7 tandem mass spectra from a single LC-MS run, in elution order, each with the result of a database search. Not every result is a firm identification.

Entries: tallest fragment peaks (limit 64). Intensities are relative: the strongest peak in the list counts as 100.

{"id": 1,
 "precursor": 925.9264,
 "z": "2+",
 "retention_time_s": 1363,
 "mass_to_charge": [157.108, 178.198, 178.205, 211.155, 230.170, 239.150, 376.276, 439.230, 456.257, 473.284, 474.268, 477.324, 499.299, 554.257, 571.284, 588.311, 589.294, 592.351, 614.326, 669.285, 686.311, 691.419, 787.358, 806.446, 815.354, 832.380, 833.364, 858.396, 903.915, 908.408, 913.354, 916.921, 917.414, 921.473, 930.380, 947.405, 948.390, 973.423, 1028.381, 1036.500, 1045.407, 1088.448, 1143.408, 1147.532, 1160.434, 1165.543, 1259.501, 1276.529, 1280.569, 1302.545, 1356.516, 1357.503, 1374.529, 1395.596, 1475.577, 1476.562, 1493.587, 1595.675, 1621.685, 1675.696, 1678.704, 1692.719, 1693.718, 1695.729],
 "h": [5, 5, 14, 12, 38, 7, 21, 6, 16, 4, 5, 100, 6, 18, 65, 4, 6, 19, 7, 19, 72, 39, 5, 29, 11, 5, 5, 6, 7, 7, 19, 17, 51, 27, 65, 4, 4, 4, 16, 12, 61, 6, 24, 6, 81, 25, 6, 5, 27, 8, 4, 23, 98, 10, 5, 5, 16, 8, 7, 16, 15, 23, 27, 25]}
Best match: RVAEDDEDDDVDTK(tmt) (0.99)
Explained intensity: 80% | Residues whose order the peaks leave open: R1-V2, A3-E4
Peak labels:
  376.276 y1
  477.324 y2
  592.351 y3
  691.419 y4
  806.446 y5
  921.473 y6
  1036.500 y7
  1165.543 y8
  1280.569 y9
  1395.596 y10
  1595.675 y12
  456.257 b4
  571.284 b5
  686.311 b6
  815.354 b7
  930.380 b8
  1045.407 b9
  1160.434 b10
  1259.501 b11
  1374.529 b12
  1475.577 b13
  1147.532 y8-H2O
  239.150 b2-NH3
  439.230 b4-NH3
  554.257 b5-NH3
  669.285 b6-NH3
  913.354 b8-NH3
  1028.381 b9-NH3
  1143.408 b10-NH3
  1356.516 b12-H2O
  1357.503 b12-NH3
  787.358 a7
  916.921 prec-H2O^2+
  917.414 prec-NH3^2+
  230.170 tag ion

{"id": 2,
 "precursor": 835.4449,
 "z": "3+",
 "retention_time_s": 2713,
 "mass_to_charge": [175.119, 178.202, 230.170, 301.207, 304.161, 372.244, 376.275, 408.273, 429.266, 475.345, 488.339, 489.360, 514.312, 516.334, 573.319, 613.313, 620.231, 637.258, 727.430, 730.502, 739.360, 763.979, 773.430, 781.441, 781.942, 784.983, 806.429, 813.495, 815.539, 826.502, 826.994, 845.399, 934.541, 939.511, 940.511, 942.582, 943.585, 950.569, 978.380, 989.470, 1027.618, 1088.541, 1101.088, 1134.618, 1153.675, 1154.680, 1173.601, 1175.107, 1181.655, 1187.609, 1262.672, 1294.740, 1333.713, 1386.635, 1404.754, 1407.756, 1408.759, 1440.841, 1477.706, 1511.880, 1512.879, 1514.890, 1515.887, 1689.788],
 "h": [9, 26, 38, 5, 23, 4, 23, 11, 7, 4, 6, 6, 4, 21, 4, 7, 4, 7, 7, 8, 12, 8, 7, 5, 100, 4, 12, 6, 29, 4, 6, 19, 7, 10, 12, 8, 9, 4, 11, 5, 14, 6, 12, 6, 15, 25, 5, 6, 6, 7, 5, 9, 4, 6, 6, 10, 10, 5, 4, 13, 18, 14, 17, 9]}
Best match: (tmt)-IK(tmt)DPDAAK(tmt)PEDW(diox)DER (0.40); or anything else (0.60)
Peak labels:
  175.119 y1
  304.161 y2
  637.258 y4
  978.380 y7
  1477.706 y10
  739.360 y10^2+
  1689.788 y12
  845.399 y12^2+
  815.539 b3
  408.273 b3^2+
  1027.618 b5
  514.312 b5^2+
  763.979 b8^2+
  934.541 b11^2+
  1101.088 b13^2+
  620.231 y4-NH3
  230.170 tag ion

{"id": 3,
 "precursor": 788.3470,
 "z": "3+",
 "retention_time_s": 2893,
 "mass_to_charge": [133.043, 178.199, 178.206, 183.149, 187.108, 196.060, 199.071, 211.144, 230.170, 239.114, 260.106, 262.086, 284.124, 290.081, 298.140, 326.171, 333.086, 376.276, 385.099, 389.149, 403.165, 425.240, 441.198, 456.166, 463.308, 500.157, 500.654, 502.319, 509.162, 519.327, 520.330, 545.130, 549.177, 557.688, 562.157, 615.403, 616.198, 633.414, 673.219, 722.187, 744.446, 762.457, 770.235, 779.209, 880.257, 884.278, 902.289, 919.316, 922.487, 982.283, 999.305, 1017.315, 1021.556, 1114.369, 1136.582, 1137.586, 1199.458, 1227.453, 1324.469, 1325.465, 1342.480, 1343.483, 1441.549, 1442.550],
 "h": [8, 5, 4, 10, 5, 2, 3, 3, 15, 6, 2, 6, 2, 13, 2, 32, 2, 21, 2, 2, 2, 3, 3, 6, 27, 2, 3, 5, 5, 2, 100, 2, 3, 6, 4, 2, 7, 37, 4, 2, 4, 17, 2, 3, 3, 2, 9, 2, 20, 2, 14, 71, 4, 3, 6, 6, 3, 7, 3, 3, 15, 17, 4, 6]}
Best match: HTGC(cam)C(cam)GDNDPIDVC(cam)EIGSK(tmt) (0.99)
Explained intensity: 92% | Residues whose order the peaks leave open: H1-T2, G3-C4, D7-N8
Peak labels:
  376.276 y1
  463.308 y2
  520.330 y3
  633.414 y4
  762.457 y5
  922.487 y6
  1021.556 y7
  1136.582 y8
  239.114 b2
  456.166 b4
  616.198 b5
  673.219 b6
  902.289 b8
  1017.315 b9
  509.162 b9^2+
  1114.369 b10
  557.688 b10^2+
  1227.453 b11
  1342.480 b12
  1441.549 b13
  502.319 y3-H2O
  615.403 y4-H2O
  744.446 y5-H2O
  770.235 b7-H2O
  884.278 b8-H2O
  999.305 b9-H2O
  500.157 b9-H2O^2+
  549.177 b10-NH3^2+
  1324.469 b12-H2O
  1325.465 b12-NH3
  1199.458 a11
  183.149 internal PI-CO
  211.144 internal PI
  260.106 internal VC(cam)
  262.086 internal C(cam)E-CO
  290.081 internal C(cam)E
  326.171 internal DPI
  333.086 internal C(cam)GD
  389.149 internal VC(cam)E
  403.165 internal C(cam)EI
  425.240 internal PIDV
  441.198 internal DPID
  133.043 Imm-C(cam)
  230.170 tag ion
  1137.586 y8 13C
  1343.483 b12 13C
  1442.550 b13 13C

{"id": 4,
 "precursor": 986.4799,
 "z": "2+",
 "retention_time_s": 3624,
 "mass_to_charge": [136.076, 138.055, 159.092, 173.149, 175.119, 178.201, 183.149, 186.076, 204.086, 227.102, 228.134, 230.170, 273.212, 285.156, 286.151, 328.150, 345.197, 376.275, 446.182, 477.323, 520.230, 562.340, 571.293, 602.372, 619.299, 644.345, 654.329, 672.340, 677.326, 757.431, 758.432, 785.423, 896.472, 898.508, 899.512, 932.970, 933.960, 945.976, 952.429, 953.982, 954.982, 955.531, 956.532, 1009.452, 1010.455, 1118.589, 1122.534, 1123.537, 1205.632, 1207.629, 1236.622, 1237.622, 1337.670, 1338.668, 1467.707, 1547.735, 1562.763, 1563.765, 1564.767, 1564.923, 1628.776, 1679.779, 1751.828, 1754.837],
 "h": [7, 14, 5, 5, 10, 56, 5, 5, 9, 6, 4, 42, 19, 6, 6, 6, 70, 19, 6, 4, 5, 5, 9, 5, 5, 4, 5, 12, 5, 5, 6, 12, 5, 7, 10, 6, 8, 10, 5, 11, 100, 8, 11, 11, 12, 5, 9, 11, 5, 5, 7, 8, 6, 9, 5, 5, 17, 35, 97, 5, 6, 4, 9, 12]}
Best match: (tmt)-DPETLLGYSM(ox)VGC(cam)QR with an M+1 precursor (0.99)
Explained intensity: 43% | Residues whose order the peaks leave open: P2-E3, G12-Q14
Peak labels:
  175.119 y1
  520.230 y4
  619.299 y5
  345.197 b1
  571.293 b3
  672.340 b4
  785.423 b5
  898.508 b6
  955.531 b7
  1118.589 b8
  1205.632 b9
  286.151 y2-NH3
  446.182 y3-NH3
  952.429 y8-CH4SO
  1009.452 y9-CH4SO
  1122.534 y10-CH4SO
  1562.763 y14-CH4SO
  654.329 b4-H2O
  644.345 a4
  757.431 a5
  953.982 prec-CH4SO^2+
  328.150 internal PET
  136.076 Imm-Y
  230.170 tag ion
  758.432 a5 13C
  899.512 b6 13C
  956.532 b7 13C
  1010.455 y9-CH4SO 13C
  1123.537 y10-CH4SO 13C
  1563.765 y14-CH4SO 13C

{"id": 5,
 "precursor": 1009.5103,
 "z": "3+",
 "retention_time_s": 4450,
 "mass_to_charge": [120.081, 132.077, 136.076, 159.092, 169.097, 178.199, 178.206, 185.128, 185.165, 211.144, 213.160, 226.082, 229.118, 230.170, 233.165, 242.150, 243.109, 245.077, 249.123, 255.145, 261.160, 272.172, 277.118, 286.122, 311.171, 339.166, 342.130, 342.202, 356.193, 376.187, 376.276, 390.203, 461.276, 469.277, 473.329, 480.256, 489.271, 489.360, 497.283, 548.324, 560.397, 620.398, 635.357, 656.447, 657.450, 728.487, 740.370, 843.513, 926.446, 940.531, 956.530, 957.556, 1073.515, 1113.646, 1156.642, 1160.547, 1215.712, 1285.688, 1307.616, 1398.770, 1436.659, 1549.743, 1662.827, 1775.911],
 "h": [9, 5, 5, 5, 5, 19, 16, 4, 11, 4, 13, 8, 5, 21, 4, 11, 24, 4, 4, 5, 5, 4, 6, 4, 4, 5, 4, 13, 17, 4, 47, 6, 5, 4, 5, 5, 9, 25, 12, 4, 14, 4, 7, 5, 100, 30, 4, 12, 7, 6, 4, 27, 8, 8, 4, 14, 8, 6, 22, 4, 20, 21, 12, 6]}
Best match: IVEFLQSFDEITAM(ox)TGDGVNDAPALK(tmt) (0.90)
Explained intensity: 58% | Residues whose order the peaks leave open: I1-V2, L5-T15, G16-D17, G18-V19
Peak labels:
  376.276 y1
  489.360 y2
  560.397 y3
  657.450 y4
  728.487 y5
  843.513 y6
  957.556 y7
  1113.646 y9
  1285.688 y11
  213.160 b2
  342.202 b3
  489.271 b4
  940.531 y7-NH3
  548.324 y9-H2O^2+
  185.165 a2
  461.276 a4
  169.097 internal AP
  185.128 internal AL
  229.118 internal VE
  233.165 internal FL-CO
  242.150 internal LQ
  245.077 internal DE
  249.123 internal EF-CO
  261.160 internal FL
  277.118 internal EF
  376.187 internal VEF
  390.203 internal EFL
  120.081 Imm-F
  230.170 tag ion

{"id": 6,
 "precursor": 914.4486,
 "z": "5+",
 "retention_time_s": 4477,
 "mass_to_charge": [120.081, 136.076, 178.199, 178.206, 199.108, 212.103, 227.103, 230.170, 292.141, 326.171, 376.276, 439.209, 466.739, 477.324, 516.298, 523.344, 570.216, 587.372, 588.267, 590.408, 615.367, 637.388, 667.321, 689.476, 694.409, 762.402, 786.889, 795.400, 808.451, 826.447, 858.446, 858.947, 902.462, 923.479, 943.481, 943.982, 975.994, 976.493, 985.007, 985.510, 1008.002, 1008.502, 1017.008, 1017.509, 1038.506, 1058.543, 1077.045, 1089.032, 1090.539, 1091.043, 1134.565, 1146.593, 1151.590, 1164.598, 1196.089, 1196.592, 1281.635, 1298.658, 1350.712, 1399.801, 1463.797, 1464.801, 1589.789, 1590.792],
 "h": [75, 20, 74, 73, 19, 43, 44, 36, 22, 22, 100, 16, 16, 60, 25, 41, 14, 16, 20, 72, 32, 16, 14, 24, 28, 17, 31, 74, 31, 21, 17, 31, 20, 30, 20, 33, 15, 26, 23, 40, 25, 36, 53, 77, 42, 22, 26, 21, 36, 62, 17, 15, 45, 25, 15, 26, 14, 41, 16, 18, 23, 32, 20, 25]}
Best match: (tmt)-GTQVM(ox)TSLTSVLHDSTEFPNPEVFDPGHFLDDNGNFK(tmt) with an M+1 precursor (0.98)
Explained intensity: 73% | Residues whose order the peaks leave open: G1-Q3, T6-V11, H13-D14, S15-E17, P19-N20, P21-D25, P26-H28
Peak labels:
  376.276 y1
  523.344 y2
  637.388 y3
  694.409 y4
  808.451 y5
  923.479 y6
  1038.506 y7
  1151.590 y8
  1298.658 y9
  1589.789 y12
  795.400 y12^2+
  1089.032 y17^2+
  516.298 b3
  615.367 b4
  762.402 b5
  1350.712 b11
  1463.797 b12
  858.446 b14^2+
  1017.008 b17^2+
  1090.539 b18^2+
  1196.089 b20^2+
  1134.565 y8-NH3
  1281.635 y9-NH3
  786.889 y12-NH3^2+
  1146.593 b9-H2O
  1399.801 b12-CH4SO
  943.481 b16-H2O^2+
  1008.002 b17-H2O^2+
  1008.502 b17-NH3^2+
  587.372 a4
  199.108 internal PE-CO
  212.103 internal PN
  227.103 internal PE
  292.141 internal PGH
  326.171 internal PEV
  439.209 internal PGHF
  588.267 internal PEVFD
  667.321 internal PGHFLD
  120.081 Imm-F
  230.170 tag ion
  858.947 b14^2+ 13C
  943.982 b16-H2O^2+ 13C
  1017.509 b17^2+ 13C
  1091.043 b18^2+ 13C
  1196.592 b20^2+ 13C
  1464.801 b12 13C
  1590.792 y12 13C

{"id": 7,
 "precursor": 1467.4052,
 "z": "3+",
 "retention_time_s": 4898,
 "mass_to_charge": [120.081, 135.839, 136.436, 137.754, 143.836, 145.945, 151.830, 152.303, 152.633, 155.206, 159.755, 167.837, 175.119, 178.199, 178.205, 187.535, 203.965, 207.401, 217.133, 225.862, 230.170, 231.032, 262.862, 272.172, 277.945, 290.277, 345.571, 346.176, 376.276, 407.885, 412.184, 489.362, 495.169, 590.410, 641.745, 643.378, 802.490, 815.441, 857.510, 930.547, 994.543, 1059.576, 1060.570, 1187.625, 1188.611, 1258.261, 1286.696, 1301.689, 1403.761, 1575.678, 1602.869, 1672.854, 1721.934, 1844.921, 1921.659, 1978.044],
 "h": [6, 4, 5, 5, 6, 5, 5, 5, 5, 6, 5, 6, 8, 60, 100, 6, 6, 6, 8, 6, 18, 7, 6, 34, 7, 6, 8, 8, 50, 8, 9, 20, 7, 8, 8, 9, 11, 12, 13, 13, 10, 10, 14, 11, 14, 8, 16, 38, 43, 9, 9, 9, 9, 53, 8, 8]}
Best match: (tmt)-WVQTLSDQVQEELQSSQVTQELTALM(ox)EDTMTEVK(tmt) with an M+1 precursor (0.30); or (tmt)-WVQTLSDQVQEELQSSQVTQELTALMEDTM(ox)TEVK(tmt) with an M+1 precursor (0.30); or anything else (0.40)
These differ only in where the modification sits.
Peak labels, taking the likeliest candidate:
  376.276 y1
  643.378 b3
  857.510 b5
  1059.576 b7
  1187.625 b8
  1286.696 b9
  1672.854 b12
  230.170 tag ion

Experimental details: This one is from Mus musculus. The sample: run type: fraction series; material: liver; genotype: Hlcs floxed; time: 24 h fasted; tmt mix: eGFP-injected control and iCre-injected Hlcs liver knockout; fraction: 3. Digestion of the proteins employed trypsin. Instrument and fragmentation method: Orbitrap Fusion Lumos, HCD.